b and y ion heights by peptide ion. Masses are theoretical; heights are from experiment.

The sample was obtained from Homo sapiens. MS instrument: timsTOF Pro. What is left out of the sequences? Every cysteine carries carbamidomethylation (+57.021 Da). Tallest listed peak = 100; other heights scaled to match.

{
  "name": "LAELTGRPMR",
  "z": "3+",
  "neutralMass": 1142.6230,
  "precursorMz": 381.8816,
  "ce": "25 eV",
  "peaks": [[359.19, 24, "y(6)²⁺"], [403.21, 38, "y(3)"], [415.74, 23, "y(7)²⁺"], [480.26, 22, "y(8)²⁺"], [515.78, 100, "y(9)²⁺"], [559.31, 15, "y(4)"], [616.33, 10, "y(5)"], [717.38, 12, "y(6)"], [830.47, 11, "y(7)"]]
}

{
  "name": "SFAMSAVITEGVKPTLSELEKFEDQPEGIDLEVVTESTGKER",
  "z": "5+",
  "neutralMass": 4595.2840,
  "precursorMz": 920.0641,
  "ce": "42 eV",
  "peaks": [[235.11, 59, "b(2)"], [306.14, 100, "b(3)"], [454.23, 67, "y(8)²⁺"], [489.28, 82, "y(4)"], [503.76, 55, "y(9)²⁺"], [553.30, 53, "y(10)²⁺"], [590.33, 29, "y(5)"], [674.36, 20, "y(12)²⁺"], [677.36, 60, "y(6)"], [731.87, 53, "y(13)²⁺"], [788.41, 8, "y(14)²⁺"], [806.40, 48, "y(7)"], [807.41, 25, "b(8)"], [816.93, 52, "y(15)²⁺"], [860.45, 24, "b(17)²⁺"], [881.45, 29, "y(16)²⁺"], [907.45, 56, "y(8)"], [908.45, 20, "b(9)"], [929.97, 41, "y(17)²⁺"], [994.00, 68, "y(18)²⁺"], [1006.52, 34, "y(9)"], [1051.52, 24, "y(19)²⁺"], [1105.58, 26, "y(10)"]]
}

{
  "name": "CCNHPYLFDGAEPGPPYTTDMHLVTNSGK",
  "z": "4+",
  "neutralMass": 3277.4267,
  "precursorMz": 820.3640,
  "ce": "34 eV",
  "peaks": [[321.07, 23, "b(2)"], [405.21, 15, "y(4)"], [416.65, 35, "b(6)²⁺"], [428.24, 29, "y(8)²⁺"], [435.11, 26, "b(3)"], [473.19, 43, "b(7)²⁺"], [493.76, 25, "y(9)²⁺"], [506.26, 23, "y(5)"], [546.72, 30, "b(8)²⁺"], [572.17, 36, "b(4)"], [604.24, 68, "b(9)²⁺"], [605.33, 18, "y(6)"], [632.75, 28, "b(10)²⁺"], [652.32, 27, "y(12)²⁺"], [668.27, 33, "b(11)²⁺"], [669.22, 21, "b(5)"], [718.41, 12, "y(7)"], [732.79, 53, "b(12)²⁺"], [733.85, 22, "y(13)²⁺"], [782.38, 21, "y(14)²⁺"], [809.82, 39, "b(14)²⁺"], [830.90, 45, "y(15)²⁺"], [832.29, 19, "b(6)"], [855.47, 19, "y(8)"], [859.41, 12, "y(16)²⁺"], [907.94, 100, "y(17)²⁺"], [945.37, 16, "b(7)"], [972.46, 25, "y(18)²⁺"], [988.41, 28, "b(17)²⁺"], [1007.98, 24, "y(19)²⁺"], [1036.49, 24, "y(20)²⁺"], [1092.44, 12, "b(8)"], [1101.54, 25, "y(10)"], [1202.58, 30, "y(11)"], [1207.47, 21, "b(9)"], [1264.49, 17, "b(10)"], [1303.63, 28, "y(12)"], [1305.61, 10, "y(24)²⁺"], [1335.52, 21, "b(11)"], [1337.56, 17, "b(23)²⁺"], [1464.57, 30, "b(12)"]]
}

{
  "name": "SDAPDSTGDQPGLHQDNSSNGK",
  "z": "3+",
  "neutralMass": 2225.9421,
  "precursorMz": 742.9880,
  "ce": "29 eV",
  "peaks": [[203.07, 89, "b(2)"], [204.13, 28, "y(2)"], [274.10, 51, "b(3)"], [371.16, 69, "b(4)"], [405.21, 51, "y(4)"], [486.18, 80, "b(5)"], [493.72, 100, "y(9)²⁺"], [573.22, 56, "b(6)"], [606.28, 54, "y(6)"], [627.30, 69, "y(12)²⁺"], [674.26, 53, "b(7)"], [691.33, 55, "y(13)²⁺"], [721.31, 37, "y(7)"], [731.28, 14, "b(8)"], [748.84, 60, "y(14)²⁺"], [777.35, 58, "y(15)²⁺"], [827.87, 57, "y(16)²⁺"], [849.37, 52, "y(8)"], [871.39, 78, "y(17)²⁺"], [974.37, 42, "b(10)"], [977.43, 91, "y(19)²⁺"], [986.43, 22, "y(9)"], [1012.95, 82, "y(20)²⁺"], [1099.51, 32, "y(10)"], [1156.53, 17, "y(11)"], [1253.59, 12, "y(12)"]]
}

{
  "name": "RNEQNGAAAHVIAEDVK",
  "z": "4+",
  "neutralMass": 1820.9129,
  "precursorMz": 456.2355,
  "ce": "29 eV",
  "peaks": [[246.18, 11, "y(2)"], [271.15, 56, "b(2)"], [321.65, 31, "b(5)²⁺"], [350.16, 22, "b(6)²⁺"], [361.21, 25, "y(3)"], [400.19, 84, "b(3)"], [455.75, 39, "y(8)²⁺"], [490.25, 14, "y(4)"], [491.27, 21, "y(9)²⁺"], [526.79, 17, "y(10)²⁺"], [528.25, 100, "b(4)"], [561.29, 71, "y(5)"], [562.31, 7, "y(11)²⁺"], [590.82, 23, "y(12)²⁺"], [642.30, 24, "b(5)"], [647.84, 19, "y(13)²⁺"], [674.37, 47, "y(6)"], [699.32, 24, "b(6)"], [773.44, 31, "y(7)"], [910.50, 16, "y(8)"], [912.43, 14, "b(9)"], [981.54, 4, "y(9)"], [1049.49, 2, "b(10)"], [1052.57, 11, "y(10)"]]
}

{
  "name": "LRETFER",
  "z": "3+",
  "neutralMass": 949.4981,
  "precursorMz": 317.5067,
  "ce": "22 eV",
  "peaks": [[270.19, 76, "b(2)"], [304.16, 78, "y(2)"], [399.24, 65, "b(3)"], [451.23, 41, "y(3)"], [500.28, 100, "b(4)"], [552.28, 93, "y(4)"], [681.32, 32, "y(5)"]]
}

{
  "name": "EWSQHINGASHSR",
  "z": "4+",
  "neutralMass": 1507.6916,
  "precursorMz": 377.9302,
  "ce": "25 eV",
  "peaks": [[262.15, 72, "y(2)"], [364.68, 82, "y(7)²⁺"], [399.21, 95, "y(3)"], [421.22, 79, "y(8)²⁺"], [486.24, 100, "y(4)"], [489.75, 47, "y(9)²⁺"], [531.22, 17, "b(4)"], [557.28, 72, "y(5)"], [614.30, 42, "y(6)"], [624.28, 56, "b(11)²⁺"], [728.34, 24, "y(7)"], [781.36, 48, "b(6)"], [841.43, 55, "y(8)"]]
}

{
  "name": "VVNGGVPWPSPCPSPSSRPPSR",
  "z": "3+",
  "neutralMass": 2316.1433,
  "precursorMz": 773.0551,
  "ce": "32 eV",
  "peaks": [[313.19, 25, "b(3)"], [370.21, 68, "b(4)"], [427.23, 83, "b(5)"], [456.26, 29, "y(4)"], [526.30, 100, "b(6)"], [623.35, 10, "b(7)"], [662.82, 48, "y(12)²⁺"], [706.34, 20, "y(13)²⁺"], [754.87, 38, "y(14)²⁺"], [809.43, 4, "b(8)"], [847.91, 44, "y(15)²⁺"], [883.47, 24, "y(8)"], [896.43, 84, "y(16)²⁺"], [945.97, 20, "y(17)²⁺"], [974.48, 26, "y(18)²⁺"], [1002.99, 43, "y(19)²⁺"], [1028.51, 28, "b(20)²⁺"], [1060.01, 41, "y(20)²⁺"]]
}

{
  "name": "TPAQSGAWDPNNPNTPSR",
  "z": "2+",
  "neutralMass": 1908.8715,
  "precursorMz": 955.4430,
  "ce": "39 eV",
  "peaks": [[359.20, 80, "y(3)"], [398.20, 72, "b(4)"], [485.24, 100, "b(5)"], [613.29, 75, "b(7)"], [671.35, 81, "y(6)"], [785.39, 69, "y(7)"], [799.37, 54, "b(8)"], [914.40, 14, "b(9)"], [996.49, 47, "y(9)"], [1111.51, 48, "y(10)"], [1239.54, 24, "b(12)"], [1297.59, 6, "y(11)"], [1425.65, 31, "y(13)"], [1450.63, 45, "b(14)"], [1551.68, 35, "b(15)"]]
}

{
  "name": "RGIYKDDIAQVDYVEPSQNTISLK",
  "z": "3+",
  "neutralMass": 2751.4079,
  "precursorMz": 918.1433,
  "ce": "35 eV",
  "peaks": [[347.23, 21, "y(3)"], [490.28, 45, "b(4)"], [494.28, 67, "y(9)²⁺"], [516.78, 59, "b(9)²⁺"], [561.36, 37, "y(5)"], [580.81, 19, "b(10)²⁺"], [618.37, 50, "b(5)"], [630.34, 38, "b(11)²⁺"], [675.40, 48, "y(6)"], [687.85, 100, "b(12)²⁺"], [818.92, 45, "b(14)²⁺"], [848.43, 27, "b(7)"], [860.94, 20, "y(15)²⁺"], [883.44, 5, "b(15)²⁺"], [890.49, 63, "y(8)"], [896.46, 68, "y(16)²⁺"], [953.00, 12, "y(17)²⁺"], [961.51, 27, "b(8)"], [987.55, 47, "y(9)"], [1039.51, 68, "b(18)²⁺"], [1116.59, 57, "y(10)"], [1147.06, 11, "b(20)²⁺"], [1215.66, 38, "y(11)"]]
}

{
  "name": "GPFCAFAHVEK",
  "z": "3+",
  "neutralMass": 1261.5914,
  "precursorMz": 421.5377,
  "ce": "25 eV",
  "peaks": [[292.16, 98, "y(5)²⁺"], [375.22, 74, "y(3)"], [401.22, 80, "y(7)²⁺"], [481.23, 100, "y(8)²⁺"], [512.28, 44, "y(4)"], [533.22, 66, "b(5)"], [583.32, 75, "y(5)"], [603.29, 65, "y(10)²⁺"], [730.39, 60, "y(6)"], [751.32, 42, "b(7)"], [801.43, 77, "y(7)"], [961.46, 66, "y(8)"]]
}